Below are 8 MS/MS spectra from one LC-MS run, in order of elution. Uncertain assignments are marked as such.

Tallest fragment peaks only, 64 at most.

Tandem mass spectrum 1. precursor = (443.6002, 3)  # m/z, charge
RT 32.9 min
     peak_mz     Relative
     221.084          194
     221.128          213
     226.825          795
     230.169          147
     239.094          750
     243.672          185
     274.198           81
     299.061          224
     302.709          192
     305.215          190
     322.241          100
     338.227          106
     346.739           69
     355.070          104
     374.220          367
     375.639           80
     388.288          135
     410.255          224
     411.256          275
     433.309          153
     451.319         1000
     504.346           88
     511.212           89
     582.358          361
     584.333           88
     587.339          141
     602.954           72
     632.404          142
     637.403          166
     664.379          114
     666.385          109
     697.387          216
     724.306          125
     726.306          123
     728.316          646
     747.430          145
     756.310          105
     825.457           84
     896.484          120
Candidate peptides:
  (+304.21)-KAGADMK(+304.21) [65%]
  K(+304.21)AGADMK(+304.21) [20%]
Protein: Disulfide interchange protein (Bd0789, Q6MPQ8)
Ions assigned, assuming the first:
  243.672 b2-H2O++
  305.215 cleaved tag
  374.220 b5++
  433.309 b1+
  451.319 y1+
  504.346 b2+
  582.358 y2+
  632.404 b4+
  697.387 y3+
  747.430 b5+
  896.484 y6+

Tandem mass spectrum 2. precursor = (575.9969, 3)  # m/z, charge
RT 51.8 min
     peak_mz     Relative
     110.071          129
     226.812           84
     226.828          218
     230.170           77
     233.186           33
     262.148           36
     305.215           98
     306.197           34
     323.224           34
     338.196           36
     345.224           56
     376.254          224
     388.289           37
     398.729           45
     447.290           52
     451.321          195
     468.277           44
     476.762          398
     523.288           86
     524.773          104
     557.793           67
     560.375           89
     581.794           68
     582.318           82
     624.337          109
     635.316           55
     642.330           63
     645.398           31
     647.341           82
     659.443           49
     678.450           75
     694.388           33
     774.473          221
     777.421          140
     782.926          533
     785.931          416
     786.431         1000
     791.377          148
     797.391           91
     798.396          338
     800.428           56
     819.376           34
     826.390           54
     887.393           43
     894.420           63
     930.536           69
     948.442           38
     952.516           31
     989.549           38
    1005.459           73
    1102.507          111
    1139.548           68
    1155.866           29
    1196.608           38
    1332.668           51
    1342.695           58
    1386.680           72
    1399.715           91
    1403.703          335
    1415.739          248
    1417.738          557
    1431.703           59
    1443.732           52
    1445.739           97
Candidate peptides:
  (+304.21)-AALVDHDNIK(+304.21) with a sodium ion in place of a proton (+21.982 Da); the site is not settled [90%]
Ions assigned:
  110.071 immonium H
  305.215 cleaved tag
  376.254 b1+
  447.290 b2+
  451.321 y1+
  476.762 y5++
  524.773 b7++
  560.375 b3+
  581.794 b8++
  659.443 b4+
  678.450 y3+
  774.473 b5+
  952.516 y5+

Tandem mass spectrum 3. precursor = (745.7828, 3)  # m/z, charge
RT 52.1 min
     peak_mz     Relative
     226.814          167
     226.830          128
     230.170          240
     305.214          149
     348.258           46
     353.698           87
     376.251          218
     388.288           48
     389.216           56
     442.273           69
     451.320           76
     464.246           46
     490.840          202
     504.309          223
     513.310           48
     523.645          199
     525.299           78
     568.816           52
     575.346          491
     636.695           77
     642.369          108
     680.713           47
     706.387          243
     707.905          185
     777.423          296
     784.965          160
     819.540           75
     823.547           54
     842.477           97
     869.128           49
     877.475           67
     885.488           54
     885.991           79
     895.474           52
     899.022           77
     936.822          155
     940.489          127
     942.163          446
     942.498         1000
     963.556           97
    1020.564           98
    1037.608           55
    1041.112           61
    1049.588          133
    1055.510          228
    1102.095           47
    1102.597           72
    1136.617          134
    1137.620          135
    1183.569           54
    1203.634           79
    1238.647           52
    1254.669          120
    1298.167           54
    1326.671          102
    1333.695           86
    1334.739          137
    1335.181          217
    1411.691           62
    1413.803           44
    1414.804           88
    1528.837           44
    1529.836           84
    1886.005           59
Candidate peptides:
  (+304.21)-HAVEEGLVDPK(+304.21)K(+304.21) via the M+1 peak [60%]
Ions assigned:
  305.214 cleaved tag
  442.273 b1+
  451.320 y1+
  464.246 b6++
  490.840 y3++
  513.310 b2+
  1254.669 b9+
  1333.695 b10-H2O+

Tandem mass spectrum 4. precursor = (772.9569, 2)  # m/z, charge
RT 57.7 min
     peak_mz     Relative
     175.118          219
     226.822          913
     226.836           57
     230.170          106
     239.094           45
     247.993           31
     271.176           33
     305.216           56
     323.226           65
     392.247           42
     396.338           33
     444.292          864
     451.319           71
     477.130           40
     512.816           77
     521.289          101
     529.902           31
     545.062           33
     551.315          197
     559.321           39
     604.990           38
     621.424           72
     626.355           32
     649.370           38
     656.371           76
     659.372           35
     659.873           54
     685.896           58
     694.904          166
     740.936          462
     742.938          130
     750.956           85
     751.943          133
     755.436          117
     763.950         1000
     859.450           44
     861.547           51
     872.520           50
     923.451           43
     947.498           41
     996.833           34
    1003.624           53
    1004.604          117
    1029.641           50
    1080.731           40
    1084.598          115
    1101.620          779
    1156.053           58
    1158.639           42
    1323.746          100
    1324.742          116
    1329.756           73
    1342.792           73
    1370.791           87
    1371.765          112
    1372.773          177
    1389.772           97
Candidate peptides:
  (+304.21)-SEVRLPN(+0.98)GVLR [99%]
Modifications: a TMTpro tag on the N-terminus and deamidation on N7
Monoisotopic mass: 1543.9007 Da
Ions assigned:
  175.118 y1+
  271.176 y2-NH3+
  305.216 cleaved tag
  392.247 b1+
  444.292 y4+
  512.816 y9++
  521.289 b2+
  551.315 b7++
  559.321 y5+
  656.371 y6+
  685.896 b10++
  763.950 precursor-H2O++
  872.520 b5-NH3+
  1084.598 b7-NH3+
  1101.620 b7+
  1158.639 b8+
  1342.792 a10+
  1370.791 b10+

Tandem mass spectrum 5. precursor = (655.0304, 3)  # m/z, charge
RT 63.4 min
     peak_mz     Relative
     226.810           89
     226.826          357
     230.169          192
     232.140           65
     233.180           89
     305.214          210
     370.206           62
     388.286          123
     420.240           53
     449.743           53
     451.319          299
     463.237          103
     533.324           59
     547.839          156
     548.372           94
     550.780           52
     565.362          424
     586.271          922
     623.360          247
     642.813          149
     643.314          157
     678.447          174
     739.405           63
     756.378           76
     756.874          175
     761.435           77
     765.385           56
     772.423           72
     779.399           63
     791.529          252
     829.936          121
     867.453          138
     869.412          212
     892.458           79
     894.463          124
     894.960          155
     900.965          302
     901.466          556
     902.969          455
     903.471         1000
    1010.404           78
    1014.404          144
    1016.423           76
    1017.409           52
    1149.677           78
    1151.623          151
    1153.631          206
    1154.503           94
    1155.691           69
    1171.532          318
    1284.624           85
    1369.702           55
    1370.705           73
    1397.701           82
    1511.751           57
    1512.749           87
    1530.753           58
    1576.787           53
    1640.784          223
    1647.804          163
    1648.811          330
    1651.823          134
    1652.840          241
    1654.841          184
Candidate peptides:
  (+304.21)-YRDGEMDLLNK(+304.21) via the M+1 peak [90%]
Modifications: a TMTpro tag on the N-terminus and a TMTpro tag on K11
Monoisotopic mass: 1961.0537 Da
Protein: DUF3570 domain-containing protein (Bd0652, Q6MQ34)
Ions assigned:
  305.214 cleaved tag
  370.206 b3++
  451.319 y1+
  463.237 b5++
  565.362 y2+
  586.271 b7++
  642.813 b8++
  643.314 b8++ iso1
  678.447 y3+
  739.405 b3+
  756.378 b10++
  756.874 b10++ iso1
  779.399 b4-NH3+
  791.529 y4+
  1154.503 b7-NH3+
  1171.532 b7+
  1284.624 b8+
  1369.702 a9+
  1370.705 a9+ iso1
  1397.701 b9+
  1511.751 b10+
  1512.749 b10+ iso1

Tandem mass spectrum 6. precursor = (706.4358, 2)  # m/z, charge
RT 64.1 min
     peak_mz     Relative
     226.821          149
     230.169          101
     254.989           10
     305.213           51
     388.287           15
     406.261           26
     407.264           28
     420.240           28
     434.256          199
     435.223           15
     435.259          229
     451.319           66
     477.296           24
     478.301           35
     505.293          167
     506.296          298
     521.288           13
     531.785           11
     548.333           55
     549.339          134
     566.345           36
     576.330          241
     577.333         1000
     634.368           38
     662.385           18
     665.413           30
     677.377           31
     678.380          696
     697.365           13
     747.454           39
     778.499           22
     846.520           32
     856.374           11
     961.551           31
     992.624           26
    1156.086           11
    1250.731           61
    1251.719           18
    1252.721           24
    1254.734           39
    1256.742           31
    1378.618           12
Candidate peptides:
  (+304.21)-N(+0.98)TLLVDK(+304.21) [85%]
Modifications: a TMTpro tag on the N-terminus, deamidation on N1 and a TMTpro tag on K7
Monoisotopic mass: 1410.8579 Da
Protein: DNA-directed RNA polymerase subunit beta (rpoB, Q6MJ09)
Ions assigned:
  305.213 cleaved tag
  420.240 b1+
  451.319 y1+
  521.288 b2+
  548.333 y2-H2O+
  566.345 y2+
  634.368 b3+
  665.413 y3+
  747.454 b4+
  778.499 y4+
  846.520 b5+
  961.551 b6+
  992.624 y6+

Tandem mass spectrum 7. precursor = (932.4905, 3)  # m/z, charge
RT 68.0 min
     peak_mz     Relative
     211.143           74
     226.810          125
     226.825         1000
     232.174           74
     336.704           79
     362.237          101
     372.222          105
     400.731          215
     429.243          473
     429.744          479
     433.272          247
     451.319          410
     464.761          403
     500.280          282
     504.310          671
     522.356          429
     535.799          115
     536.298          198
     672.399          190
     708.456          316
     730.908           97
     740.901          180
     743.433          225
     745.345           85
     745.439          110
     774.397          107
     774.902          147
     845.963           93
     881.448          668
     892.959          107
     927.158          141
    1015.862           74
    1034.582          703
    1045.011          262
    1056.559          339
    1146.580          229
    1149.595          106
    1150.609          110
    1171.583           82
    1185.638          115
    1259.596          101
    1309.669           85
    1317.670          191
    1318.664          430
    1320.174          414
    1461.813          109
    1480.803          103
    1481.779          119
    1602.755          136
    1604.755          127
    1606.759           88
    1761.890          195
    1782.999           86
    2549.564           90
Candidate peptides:
  (+304.21)-GAAPAAGGAAAGGMPLVDPNDSVAK(+304.21), carrying a sodium ion in place of a proton (+21.982 Da) at an undetermined site [40%]
Ions assigned:
  362.237 b1+
  433.272 b2+
  451.319 y1+
  504.310 b3+
  522.356 y2+
  672.399 b5+
  708.456 y4+
  740.901 y11++
  743.433 b6+
  1034.582 y7+
  1146.580 y22++
  1171.583 y8+
  1480.803 y11+
  1761.890 b18+

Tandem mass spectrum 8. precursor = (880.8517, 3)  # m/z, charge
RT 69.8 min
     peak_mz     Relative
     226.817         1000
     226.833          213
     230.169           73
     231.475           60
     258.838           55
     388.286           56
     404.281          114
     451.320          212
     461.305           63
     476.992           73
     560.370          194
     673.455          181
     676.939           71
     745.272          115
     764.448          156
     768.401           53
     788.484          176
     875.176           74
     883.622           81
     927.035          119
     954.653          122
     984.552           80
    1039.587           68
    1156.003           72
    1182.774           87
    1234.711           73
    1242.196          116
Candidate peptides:
  (+304.21)-VGVIN(+0.98)GAEQDVAEVAK(+304.21)K(+304.21) [90%]
Modifications: a TMTpro tag on the N-terminus, deamidation on N5, a TMTpro tag on K16 and a TMTpro tag on K17
Monoisotopic mass: 2639.5316 Da
Ions assigned:
  404.281 b1+
  451.320 y1+
  461.305 b2+
  560.370 b3+
  673.455 b4+
  676.939 y7++
  788.484 b5+
  875.176 precursor-NH3+++
  883.622 y2+
  927.035 y12++
  954.653 y3+
  984.552 y13++
  1182.774 y5+

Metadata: The peptides result from digestion with trypsin. Spectra from Orbitrap Fusion Lumos.